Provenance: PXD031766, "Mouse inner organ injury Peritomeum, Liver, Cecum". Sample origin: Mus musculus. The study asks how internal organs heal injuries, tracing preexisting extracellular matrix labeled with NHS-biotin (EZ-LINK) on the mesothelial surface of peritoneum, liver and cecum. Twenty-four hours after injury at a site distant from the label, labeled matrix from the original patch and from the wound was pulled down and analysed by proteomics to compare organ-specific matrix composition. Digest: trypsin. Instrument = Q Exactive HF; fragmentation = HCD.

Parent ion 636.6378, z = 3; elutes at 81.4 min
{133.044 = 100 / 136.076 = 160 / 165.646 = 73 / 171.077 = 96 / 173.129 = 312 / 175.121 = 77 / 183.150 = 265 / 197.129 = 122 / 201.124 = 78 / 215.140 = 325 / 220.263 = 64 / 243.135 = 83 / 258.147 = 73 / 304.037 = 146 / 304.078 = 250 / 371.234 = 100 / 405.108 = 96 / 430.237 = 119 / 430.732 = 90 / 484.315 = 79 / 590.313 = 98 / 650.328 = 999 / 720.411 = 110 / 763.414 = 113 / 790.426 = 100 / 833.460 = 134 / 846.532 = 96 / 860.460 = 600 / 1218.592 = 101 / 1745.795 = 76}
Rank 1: SLGLIC[+57.0215]DEC[+57.0215]PIGYTGPR - secure
Mods: carbamidomethylation on C6 and carbamidomethylation on C9 | Molecular formula: C81H130N22O27S2 | Calculated monoisotopic mass: 1906.8917 Da | Explained intensity: 58% | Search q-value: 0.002 | Species: Mus musculus | Order taken from the database: S1-L2, C6-C9, G12-Y13, T14-P16
Peaks accounted for: 133.044 is imm. C(cam), 136.076 is imm. Y, 173.129 is a2, 175.121 is y1, 201.124 is b2, 258.147 is b3, 371.234 is b4, 405.108 is internal C[+57.0215]DE, 430.237 is y4, 430.732 is y8++, 484.315 is b5, 650.328 is y6, 763.414 is y7, 860.460 is y8